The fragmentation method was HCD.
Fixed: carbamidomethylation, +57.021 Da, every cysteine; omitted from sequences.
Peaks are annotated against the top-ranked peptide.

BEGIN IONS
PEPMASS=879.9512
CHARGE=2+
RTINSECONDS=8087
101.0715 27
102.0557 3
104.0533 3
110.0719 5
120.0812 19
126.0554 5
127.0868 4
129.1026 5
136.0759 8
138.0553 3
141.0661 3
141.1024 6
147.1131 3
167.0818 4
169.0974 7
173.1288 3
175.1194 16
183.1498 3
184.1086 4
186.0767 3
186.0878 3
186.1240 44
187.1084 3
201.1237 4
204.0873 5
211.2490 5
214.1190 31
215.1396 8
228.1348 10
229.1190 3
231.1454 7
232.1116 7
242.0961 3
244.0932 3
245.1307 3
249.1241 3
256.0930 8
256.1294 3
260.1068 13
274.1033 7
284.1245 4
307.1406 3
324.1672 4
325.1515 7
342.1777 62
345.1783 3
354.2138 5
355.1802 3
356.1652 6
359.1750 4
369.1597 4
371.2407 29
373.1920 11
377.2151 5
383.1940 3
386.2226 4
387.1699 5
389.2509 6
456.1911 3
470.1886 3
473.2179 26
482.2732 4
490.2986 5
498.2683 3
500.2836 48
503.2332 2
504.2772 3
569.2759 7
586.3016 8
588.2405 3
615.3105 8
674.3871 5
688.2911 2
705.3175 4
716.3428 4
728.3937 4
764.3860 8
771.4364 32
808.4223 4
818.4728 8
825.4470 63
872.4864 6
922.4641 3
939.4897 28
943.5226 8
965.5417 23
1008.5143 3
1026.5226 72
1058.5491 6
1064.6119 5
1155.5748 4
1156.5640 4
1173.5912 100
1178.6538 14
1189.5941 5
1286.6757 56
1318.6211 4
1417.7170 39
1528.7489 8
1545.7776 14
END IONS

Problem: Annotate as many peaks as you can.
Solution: 175.12 y1; 371.24 y3; 500.28 y4; 615.31 y5; 728.39 y6; 825.45 y7; 939.49 y8; 1026.52 y9; 1173.59 y10; 1286.68 y11; 1417.72 y12; 1545.78 y13; 214.12 b2; 342.18 b3; 473.22 b4; 586.30 b5; 354.21 y3-17; 482.27 y4-18; 808.42 y7-17; 922.46 y8-17; 1008.51 y9-18; 1155.57 y10-18; 1156.56 y10-17; 1528.75 y13-17; 764.39 y13-18^2; 324.17 b3-18; 325.15 b3-17; 456.19 b4-17; 569.28 b5-17; 716.34 b6-17; 186.12 a2; 201.12 LD-28 internal; 228.13 VQ internal; 229.12 LD internal; 232.11 QM-28 internal; 245.13 ML internal; 260.11 QM internal; 359.18 VQM internal; 373.19 QML internal; 101.07 immonium Q; 102.06 immonium E; 104.05 immonium M; 120.08 immonium F

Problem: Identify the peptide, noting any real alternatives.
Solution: NVQMLFSNPLDEPVR, probability 99%

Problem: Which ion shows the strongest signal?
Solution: What appears at m/z 1173.5912 is y10, namely the last 10 residues (FSNPLDEPVR), charge 1+.

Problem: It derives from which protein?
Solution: Protein-glutamine gamma-glutamyltransferase E (TGM3, Q08188), residues 612 to 626.

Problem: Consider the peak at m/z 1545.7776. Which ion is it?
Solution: m/z 1545.7776 corresponds to y13, i.e. the last 13 residues (QMLFSNPLDEPVR), charge 1+.

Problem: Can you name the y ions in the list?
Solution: y1, y3, y4, y5, y6, y7, y8, y9, y10, y11, y12 and y13.